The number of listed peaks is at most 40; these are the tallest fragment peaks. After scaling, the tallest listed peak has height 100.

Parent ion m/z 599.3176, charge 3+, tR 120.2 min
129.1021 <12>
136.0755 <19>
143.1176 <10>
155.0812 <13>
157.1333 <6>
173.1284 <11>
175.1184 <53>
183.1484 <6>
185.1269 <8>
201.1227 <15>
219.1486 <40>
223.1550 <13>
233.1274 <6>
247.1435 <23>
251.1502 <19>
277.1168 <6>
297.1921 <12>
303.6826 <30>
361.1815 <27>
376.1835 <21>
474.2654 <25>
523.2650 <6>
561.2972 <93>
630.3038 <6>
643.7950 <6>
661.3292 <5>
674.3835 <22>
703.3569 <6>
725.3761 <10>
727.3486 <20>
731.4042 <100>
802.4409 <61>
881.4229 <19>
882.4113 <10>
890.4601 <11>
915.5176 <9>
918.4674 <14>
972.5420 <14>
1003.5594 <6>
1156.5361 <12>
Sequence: FVEFFGPGLAGLSLADR
Confidence in the match: confident
Modifications: none; Calculated mass: 1794.9305 Da; Error: +0.3 ppm; Cleavages seen: 12 of 16; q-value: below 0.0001; Residues the ladder does not order: F1-V2, F4-G6, A15-D16
Marked peaks:
  155.0812 internal GP
  157.1333 internal LA-CO
  173.1284 internal LS-CO
  175.1184 y1
  185.1269 internal LA
  201.1227 internal LS
  219.1486 a2
  247.1435 b2
  277.1168 internal EF
  361.1815 y3
  376.1835 b3
  474.2654 y4
  561.2972 y5
  674.3835 y6
  727.3486 b6
  731.4042 y7
  802.4409 y8
  881.4229 b8
  915.5176 y9
  972.5420 y10

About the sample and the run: The sample under study is from Streptococcus mutans serotype C. Sample details: material: cytoplasmic membrane; medium: Terleckyj defined medium; genotype: wild type. The proteins were cleaved with trypsin. These spectra were measured on Q Exactive HF.